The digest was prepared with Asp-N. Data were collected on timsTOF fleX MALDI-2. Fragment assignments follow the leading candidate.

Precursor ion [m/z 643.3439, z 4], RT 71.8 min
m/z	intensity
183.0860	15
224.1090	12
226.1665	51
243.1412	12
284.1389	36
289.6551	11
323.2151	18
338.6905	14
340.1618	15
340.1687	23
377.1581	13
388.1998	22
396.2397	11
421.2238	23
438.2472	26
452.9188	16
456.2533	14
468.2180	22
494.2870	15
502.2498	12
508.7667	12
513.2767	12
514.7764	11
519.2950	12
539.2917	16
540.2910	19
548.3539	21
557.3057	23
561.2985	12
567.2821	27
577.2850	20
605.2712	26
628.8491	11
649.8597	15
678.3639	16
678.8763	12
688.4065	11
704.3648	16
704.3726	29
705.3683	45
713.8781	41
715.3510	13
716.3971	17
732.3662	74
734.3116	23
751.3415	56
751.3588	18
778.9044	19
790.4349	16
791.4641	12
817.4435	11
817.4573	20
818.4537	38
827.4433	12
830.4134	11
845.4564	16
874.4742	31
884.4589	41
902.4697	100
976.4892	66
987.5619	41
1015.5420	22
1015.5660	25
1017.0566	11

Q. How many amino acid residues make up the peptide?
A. Number of residues: 23.

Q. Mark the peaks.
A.
284.1389 → y2+
340.1618 → int(PNQ)
438.2472 → b4-H2O+
456.2533 → b4+
468.2180 → int(PNQQ)
548.3539 → int(PPKPK)
567.2821 → b5-H2O+
649.8597 → y11++
678.3639 → y12++
704.3726 → a6+
705.3683 → y13-NH3++
713.8781 → y13++
715.3510 → b6-NH3+
732.3662 → b6+
734.3116 → y6-NH3+
751.3415 → y6+
817.4573 → a7+
827.4433 → b7-H2O+
845.4564 → b7+
874.4742 → a8+
884.4589 → b8-H2O+
902.4697 → b8+
976.4892 → y8+
987.5619 → a9+
1015.5660 → b9+

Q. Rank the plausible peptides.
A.
1) EGLREFLGLEAGPPKPKPNQQHQ, probability 0.99

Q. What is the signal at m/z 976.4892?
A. m/z: 976.4892 | Ion: y8+ | Description: the last 8 residues (PKPNQQHQ), charge 1+

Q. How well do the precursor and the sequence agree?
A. Theoretical m/z 643.3423; mass error +2.5 ppm.

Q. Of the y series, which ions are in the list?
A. y2, y6, y8, y11, y12 and y13.

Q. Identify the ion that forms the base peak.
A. The identity of the m/z 902.4697 peak is b8+: the first 8 residues (EGLREFLG), charge 1+.